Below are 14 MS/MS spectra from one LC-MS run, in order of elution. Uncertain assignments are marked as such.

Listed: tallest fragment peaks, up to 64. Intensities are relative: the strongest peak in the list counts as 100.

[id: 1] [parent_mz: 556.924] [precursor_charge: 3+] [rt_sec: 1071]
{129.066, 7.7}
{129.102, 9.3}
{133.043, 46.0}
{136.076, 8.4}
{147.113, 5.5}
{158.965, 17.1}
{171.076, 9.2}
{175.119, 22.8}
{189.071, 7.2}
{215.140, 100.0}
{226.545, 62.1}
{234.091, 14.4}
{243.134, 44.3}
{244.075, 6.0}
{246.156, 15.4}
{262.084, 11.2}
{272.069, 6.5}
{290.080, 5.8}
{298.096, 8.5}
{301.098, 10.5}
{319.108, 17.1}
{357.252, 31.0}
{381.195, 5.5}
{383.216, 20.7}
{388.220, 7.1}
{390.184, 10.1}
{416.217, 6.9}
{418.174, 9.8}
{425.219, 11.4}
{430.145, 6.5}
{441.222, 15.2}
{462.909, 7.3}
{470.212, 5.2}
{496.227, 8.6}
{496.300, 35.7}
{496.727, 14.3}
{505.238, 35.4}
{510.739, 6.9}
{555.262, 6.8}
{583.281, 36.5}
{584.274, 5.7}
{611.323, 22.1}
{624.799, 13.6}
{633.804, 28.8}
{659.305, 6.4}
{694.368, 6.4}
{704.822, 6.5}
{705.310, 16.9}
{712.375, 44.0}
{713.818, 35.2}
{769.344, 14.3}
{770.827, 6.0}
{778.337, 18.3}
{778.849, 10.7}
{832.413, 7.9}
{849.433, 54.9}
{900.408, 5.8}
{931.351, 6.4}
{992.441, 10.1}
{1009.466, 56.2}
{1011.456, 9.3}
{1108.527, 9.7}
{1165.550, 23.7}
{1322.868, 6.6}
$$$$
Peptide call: LEC[Carbamidomethyl]TGVC[Carbamidomethyl]HTDLHAR (prob. 0.99)
Annotated peaks:
  215.140 a2
  1009.466 y8
  849.433 y7
  133.043 immonium C(cam)
  243.134 b2
  712.375 y6
  583.281 y10(2+)
  496.300 y4
  505.238 y8(2+)
  713.818 y12(2+)
  633.804 y11(2+)
  1165.550 y10
  175.119 y1
  611.323 y5
  383.216 y3
  778.337 y13(2+)
  319.108 internal-C[Carbamidomethyl]TG
  705.310 y12-NH3(2+)
  246.156 y2
  234.091 internal-C[Carbamidomethyl]T-CO
  496.727 y8-NH3(2+)
  769.344 y13-H2O(2+)
  624.799 y11-H2O(2+)
  425.219 y7(2+)
  262.084 internal-C[Carbamidomethyl]T
  301.098 internal-C[Carbamidomethyl]TG-H2O
  992.441 y8-NH3
  418.174 internal-C[Carbamidomethyl]TGV
  1108.527 y9
  496.227 y8-H2O(2+)
  298.096 internal-C[Carbamidomethyl]H
  832.413 y7-NH3
  416.217 y7-H2O(2+)
  272.069 internal-EC[Carbamidomethyl]-H2O
  704.822 y12-H2O(2+)
  694.368 y6-H2O
  244.075 internal-C[Carbamidomethyl]T-H2O
  290.080 internal-EC[Carbamidomethyl]

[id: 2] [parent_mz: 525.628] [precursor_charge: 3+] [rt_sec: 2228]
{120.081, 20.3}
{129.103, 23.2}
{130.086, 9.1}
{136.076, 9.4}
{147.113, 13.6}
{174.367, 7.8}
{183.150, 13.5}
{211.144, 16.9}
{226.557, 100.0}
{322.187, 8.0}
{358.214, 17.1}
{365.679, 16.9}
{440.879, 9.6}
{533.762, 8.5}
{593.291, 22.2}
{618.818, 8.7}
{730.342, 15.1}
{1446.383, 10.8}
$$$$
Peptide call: KPLFLVFHGGSGSTK (prob. 0.90)
Annotated peaks:
  129.103 y1-H2O
  593.291 y7
  120.081 immonium F
  358.214 internal-PLF
  365.679 y8(2+)
  730.342 y8
  147.113 y1
  130.086 y1-NH3
  618.818 y12(2+)

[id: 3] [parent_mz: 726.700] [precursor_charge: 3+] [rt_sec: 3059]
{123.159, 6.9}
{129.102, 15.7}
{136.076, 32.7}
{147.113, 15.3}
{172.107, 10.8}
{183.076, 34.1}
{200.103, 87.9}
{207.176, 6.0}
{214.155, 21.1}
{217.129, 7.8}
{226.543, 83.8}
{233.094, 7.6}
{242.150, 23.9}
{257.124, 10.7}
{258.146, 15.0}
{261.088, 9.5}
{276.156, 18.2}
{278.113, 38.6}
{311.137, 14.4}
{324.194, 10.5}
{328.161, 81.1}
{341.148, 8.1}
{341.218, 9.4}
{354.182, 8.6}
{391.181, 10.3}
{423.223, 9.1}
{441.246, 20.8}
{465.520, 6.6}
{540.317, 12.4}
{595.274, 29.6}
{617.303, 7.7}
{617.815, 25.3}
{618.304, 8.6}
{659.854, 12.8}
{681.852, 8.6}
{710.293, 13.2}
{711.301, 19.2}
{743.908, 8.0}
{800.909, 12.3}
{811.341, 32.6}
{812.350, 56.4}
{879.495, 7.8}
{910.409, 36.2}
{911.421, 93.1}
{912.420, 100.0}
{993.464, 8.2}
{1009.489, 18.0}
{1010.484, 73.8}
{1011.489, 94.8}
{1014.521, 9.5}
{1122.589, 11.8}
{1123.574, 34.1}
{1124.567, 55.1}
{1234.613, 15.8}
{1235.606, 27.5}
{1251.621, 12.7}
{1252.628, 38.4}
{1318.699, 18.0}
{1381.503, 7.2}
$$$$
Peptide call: YNVSNGGPAPENVTNKIFEK (prob. 0.90)
Annotated peaks:
  278.113 b2
  136.076 immonium Y
  276.156 y2
  1318.699 y11
  129.102 y1-H2O
  147.113 y1
  258.146 y2-H2O
  659.854 y11(2+)
  324.194 y5-NH3(2+)
  261.088 b2-NH3
  423.223 y3
  879.495 y7
Likely also present: AQQLVVTDGFDEK [z=2] - b2 200.103, b3 328.161, y3 391.181, b4 441.246, b5 540.317, y5 595.274, y7 811.341, y8 910.409, y9 1009.489

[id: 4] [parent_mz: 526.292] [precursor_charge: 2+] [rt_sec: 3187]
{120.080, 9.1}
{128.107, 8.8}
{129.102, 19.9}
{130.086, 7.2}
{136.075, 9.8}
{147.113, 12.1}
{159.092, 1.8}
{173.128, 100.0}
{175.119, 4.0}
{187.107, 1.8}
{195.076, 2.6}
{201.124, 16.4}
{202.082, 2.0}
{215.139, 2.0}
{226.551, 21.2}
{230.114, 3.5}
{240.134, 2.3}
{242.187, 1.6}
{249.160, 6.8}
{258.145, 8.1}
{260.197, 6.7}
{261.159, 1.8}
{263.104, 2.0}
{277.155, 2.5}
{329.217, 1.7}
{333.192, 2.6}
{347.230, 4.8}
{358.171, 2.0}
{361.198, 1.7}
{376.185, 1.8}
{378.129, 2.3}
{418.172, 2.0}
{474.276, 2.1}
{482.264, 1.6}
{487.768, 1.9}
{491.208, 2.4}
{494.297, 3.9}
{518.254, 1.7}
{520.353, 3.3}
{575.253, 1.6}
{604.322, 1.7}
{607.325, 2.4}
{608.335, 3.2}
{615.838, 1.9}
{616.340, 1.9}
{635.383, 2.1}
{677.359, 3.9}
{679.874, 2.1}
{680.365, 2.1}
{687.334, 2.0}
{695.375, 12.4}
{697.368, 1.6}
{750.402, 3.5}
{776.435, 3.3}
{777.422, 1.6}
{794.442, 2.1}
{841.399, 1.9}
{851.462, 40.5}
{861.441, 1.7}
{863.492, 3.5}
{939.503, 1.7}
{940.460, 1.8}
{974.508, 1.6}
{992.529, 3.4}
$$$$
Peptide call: SIGVSNFSIK (prob. 0.99)
Annotated peaks:
  173.128 a2
  851.462 y8
  129.102 y1-H2O
  201.124 b2
  695.375 y6
  147.113 y1
  120.080 immonium F
  258.145 b3
  130.086 y1-NH3
  260.197 y2
  347.230 y3
  677.359 y6-H2O
  494.297 y4
  776.435 y7-H2O
  608.335 y5
  240.134 b3-H2O
  794.442 y7
  202.082 internal-SN
  358.171 internal-GVSN
  187.107 internal-VS
  329.217 y3-H2O
  777.422 y7-NH3
  242.187 y2-H2O
Likely also present: VTQQKEIDDFLIK [z=3] - y4 520.353, y6 750.402, y7 863.492, y8 992.529

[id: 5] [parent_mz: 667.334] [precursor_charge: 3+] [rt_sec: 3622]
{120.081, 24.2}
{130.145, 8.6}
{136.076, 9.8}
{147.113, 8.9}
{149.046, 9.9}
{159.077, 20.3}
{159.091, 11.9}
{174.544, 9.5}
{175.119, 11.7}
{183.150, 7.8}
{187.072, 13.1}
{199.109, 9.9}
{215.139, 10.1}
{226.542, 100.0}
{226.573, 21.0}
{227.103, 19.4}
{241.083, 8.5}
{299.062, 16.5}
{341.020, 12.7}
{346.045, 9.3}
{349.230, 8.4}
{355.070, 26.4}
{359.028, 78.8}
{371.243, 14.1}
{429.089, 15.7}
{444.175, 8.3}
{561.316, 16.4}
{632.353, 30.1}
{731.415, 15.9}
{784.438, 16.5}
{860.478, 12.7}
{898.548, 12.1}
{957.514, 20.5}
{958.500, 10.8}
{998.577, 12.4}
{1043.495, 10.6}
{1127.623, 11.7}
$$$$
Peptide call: EKDHIEGFSPEVAWVTR (prob. 0.90)
Annotated peaks:
  632.353 y5
  120.081 immonium F
  957.514 y8
  561.316 y4
  731.415 y6
  860.478 y7
  159.091 immonium W
  175.119 y1
  1043.495 b9
Likely also present: DAQELAELETLNNGKPVR [z=3] - b2 187.072, y3 371.243, b4 444.175, y9 998.577, y10 1127.623

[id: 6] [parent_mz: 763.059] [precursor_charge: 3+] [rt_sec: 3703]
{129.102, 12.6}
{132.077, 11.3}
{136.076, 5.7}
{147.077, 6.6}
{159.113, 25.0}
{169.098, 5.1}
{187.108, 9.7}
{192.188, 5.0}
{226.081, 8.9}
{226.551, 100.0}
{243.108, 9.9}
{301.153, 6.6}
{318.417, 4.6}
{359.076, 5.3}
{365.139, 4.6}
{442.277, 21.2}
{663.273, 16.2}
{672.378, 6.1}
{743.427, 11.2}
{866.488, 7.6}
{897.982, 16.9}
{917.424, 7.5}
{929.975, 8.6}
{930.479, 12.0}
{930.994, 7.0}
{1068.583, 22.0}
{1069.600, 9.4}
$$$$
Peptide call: SVNQPM[Oxidation]M[Oxidation]TGIKPIDAMVPIGR (prob. 0.90)
Annotated peaks:
  159.113 a2
  1068.583 y10
  442.277 y4
  897.982 y17-CH4SO(2+)
  930.479 y17(2+) 13C
  743.427 y7
  187.108 b2
  929.975 y17(2+)
  301.153 b3
  672.378 y6
  169.098 b2-H2O

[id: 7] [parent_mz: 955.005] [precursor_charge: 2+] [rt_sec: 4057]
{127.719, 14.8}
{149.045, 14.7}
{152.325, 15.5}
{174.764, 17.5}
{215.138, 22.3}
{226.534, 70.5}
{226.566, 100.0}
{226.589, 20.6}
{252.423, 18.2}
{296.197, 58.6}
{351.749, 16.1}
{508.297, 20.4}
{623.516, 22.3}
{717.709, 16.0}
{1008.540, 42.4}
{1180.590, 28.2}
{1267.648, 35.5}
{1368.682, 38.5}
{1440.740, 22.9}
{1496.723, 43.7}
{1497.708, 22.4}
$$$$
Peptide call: LTVVGATSGDTGSAAIYGLR (prob. 0.90)
Annotated peaks:
  296.197 b3-H2O
  1496.723 y16
  1008.540 y10
  1368.682 y14
  1267.648 y13
  1180.590 y12
  215.138 b2
  508.297 y4

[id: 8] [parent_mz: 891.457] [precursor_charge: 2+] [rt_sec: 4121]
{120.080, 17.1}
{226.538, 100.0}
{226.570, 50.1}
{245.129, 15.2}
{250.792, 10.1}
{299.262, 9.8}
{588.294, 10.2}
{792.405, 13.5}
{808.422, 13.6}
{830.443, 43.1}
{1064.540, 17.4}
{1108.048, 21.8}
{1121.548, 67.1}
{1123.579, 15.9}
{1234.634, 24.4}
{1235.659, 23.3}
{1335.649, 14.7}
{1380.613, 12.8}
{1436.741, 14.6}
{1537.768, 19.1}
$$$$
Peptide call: FPTTTIGSFPQTSEIR (prob. 0.90)
Annotated peaks:
  1121.548 y10
  830.443 y7
  1234.634 y11
  1537.768 y14
  1064.540 y9
  120.080 immonium F
  245.129 b2
  1436.741 y13
  588.294 y5-NH3

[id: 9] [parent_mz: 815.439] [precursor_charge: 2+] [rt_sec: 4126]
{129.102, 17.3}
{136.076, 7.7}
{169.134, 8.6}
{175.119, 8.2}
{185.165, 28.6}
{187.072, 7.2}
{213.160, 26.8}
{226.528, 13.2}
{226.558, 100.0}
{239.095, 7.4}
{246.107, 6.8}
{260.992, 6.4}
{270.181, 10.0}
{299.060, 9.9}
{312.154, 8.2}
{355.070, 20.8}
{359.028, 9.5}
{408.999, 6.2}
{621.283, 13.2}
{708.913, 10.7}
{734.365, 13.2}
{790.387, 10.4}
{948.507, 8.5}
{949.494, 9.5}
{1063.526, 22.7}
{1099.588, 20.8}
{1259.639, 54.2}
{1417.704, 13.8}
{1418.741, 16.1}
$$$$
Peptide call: VLGTPVDTIITTEDR (prob. 0.99)
Annotated peaks:
  1259.639 y11
  185.165 a2
  213.160 b2
  1063.526 y9
  1417.704 y13
  621.283 y5
  734.365 y6
  270.181 b3
  948.507 y8
  175.119 y1
  312.154 internal-PVD

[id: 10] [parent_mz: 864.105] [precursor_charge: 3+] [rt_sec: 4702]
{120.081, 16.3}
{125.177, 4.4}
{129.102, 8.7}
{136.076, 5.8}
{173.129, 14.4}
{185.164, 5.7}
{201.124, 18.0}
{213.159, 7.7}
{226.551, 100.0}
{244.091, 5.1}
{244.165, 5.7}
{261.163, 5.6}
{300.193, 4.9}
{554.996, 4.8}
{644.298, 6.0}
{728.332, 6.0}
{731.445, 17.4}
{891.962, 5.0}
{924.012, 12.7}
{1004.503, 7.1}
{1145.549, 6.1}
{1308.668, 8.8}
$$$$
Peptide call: SLVTTGYSPEHDVSGITDPFLQVK (prob. 0.60)
Annotated peaks:
  201.124 b2
  731.445 y6
  120.081 immonium F
  173.129 a2
  129.102 y1-H2O
  728.332 b14-H2O(2+)
  644.298 b12(2+)
  136.076 immonium Y
  244.165 y4(2+)
  300.193 b3

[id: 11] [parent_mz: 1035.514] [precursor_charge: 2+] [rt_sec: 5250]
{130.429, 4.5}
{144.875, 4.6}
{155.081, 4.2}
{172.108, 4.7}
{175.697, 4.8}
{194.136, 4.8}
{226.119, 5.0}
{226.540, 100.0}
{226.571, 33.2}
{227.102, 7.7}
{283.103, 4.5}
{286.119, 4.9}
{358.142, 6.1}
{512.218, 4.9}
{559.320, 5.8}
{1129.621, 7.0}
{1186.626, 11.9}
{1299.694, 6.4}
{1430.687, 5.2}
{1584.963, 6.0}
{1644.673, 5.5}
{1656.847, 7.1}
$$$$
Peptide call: GAPGMPEMLGPTGALMGAGLGGK (prob. 0.90)
Annotated peaks:
  1186.626 y14
  1656.847 y18
  559.320 y7
  226.119 b3

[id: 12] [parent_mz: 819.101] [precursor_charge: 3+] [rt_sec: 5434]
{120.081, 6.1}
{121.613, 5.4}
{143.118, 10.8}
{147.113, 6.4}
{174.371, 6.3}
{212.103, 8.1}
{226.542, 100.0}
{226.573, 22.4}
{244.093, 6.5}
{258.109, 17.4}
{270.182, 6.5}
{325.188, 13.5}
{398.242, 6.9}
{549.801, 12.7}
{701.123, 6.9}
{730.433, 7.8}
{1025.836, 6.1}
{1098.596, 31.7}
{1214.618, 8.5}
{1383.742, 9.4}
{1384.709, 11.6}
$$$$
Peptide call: EAGIVVFNEIGLDPGVDHLYAVK (prob. 0.60)
Annotated peaks:
  1098.596 y10
  258.109 b3
  549.801 y10(2+)
  1383.742 y13
  730.433 y6
  270.182 internal-GIV
  147.113 y1
  120.081 immonium F

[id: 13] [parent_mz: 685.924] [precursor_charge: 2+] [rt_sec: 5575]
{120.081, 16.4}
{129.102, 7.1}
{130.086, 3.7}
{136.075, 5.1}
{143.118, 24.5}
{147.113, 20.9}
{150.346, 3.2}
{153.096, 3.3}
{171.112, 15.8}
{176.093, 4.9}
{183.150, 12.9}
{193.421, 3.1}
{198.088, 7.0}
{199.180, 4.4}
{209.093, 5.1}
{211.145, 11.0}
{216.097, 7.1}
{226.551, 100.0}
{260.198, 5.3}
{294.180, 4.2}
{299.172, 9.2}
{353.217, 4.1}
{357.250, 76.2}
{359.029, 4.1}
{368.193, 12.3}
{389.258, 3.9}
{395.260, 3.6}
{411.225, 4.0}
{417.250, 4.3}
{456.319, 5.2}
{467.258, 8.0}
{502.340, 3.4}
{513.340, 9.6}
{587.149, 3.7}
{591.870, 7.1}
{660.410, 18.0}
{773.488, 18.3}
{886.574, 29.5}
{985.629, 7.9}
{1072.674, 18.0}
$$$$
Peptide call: GLQSVILFGVPLK (prob. 0.99)
Annotated peaks:
  357.250 y3
  886.574 y8
  143.118 a2
  147.113 y1
  773.488 y7
  660.410 y6
  1072.674 y10
  120.081 immonium F
  171.112 b2
  183.150 internal-PL-CO
  368.193 b4-H2O
  211.145 internal-PL
  513.340 y5
  299.172 b3
  467.258 b5-H2O
  129.102 y1-H2O
  591.870 y11-H2O(2+)
  216.097 internal-QS
  198.088 internal-QS-H2O
  260.198 y2
  456.319 y4
  417.250 internal-LFGV
  130.086 y1-NH3

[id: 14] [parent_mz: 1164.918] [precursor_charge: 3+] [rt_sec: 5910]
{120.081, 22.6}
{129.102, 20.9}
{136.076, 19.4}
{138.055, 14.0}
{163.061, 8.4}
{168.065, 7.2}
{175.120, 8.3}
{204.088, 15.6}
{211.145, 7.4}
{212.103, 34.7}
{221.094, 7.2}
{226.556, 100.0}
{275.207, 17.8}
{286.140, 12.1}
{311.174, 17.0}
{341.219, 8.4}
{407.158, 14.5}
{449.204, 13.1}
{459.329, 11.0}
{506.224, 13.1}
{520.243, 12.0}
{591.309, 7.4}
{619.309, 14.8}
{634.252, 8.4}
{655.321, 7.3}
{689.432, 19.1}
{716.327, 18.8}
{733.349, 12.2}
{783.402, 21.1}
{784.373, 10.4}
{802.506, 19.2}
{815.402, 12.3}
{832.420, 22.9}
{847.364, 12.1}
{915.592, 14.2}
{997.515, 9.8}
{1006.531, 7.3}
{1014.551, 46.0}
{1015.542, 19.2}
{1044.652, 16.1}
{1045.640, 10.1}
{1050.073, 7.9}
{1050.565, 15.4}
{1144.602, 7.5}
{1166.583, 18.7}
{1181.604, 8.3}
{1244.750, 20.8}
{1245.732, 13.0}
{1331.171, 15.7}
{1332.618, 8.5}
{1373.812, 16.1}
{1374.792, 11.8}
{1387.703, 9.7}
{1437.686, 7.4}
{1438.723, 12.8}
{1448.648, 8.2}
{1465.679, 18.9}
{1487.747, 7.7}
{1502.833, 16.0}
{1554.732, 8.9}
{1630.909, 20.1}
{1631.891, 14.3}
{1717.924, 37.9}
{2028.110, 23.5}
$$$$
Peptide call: YGIDAVNVGDEGGFAPNVSGAEESLELLTEAIKK (prob. 0.99)
Annotated peaks:
  1014.551 y19(2+)
  1717.924 y16
  212.103 internal-PN
  2028.110 y19
  832.420 b8
  120.081 immonium F
  129.102 y1-H2O
  1244.750 y11
  1630.909 y15
  136.076 immonium Y
  802.506 y7
  689.432 y6
  1465.679 b15
  716.327 b7-NH3
  275.207 y2
  311.174 internal-PNV
  1373.812 y12
  1502.833 y13
  1331.171 y26(2+)
  619.309 b6
  915.592 y8
  449.204 b4
  815.402 b8-NH3
  733.349 b7
  286.140 internal-GID
  520.243 b5
  459.329 y4
  1448.648 b15-NH3
  1050.073 y20(2+)
  221.094 b2

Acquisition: The material is from Fomitopsis pinicola. Digestion: trypsin. Measurements were performed with Orbitrap Exploris 480 as the instrument.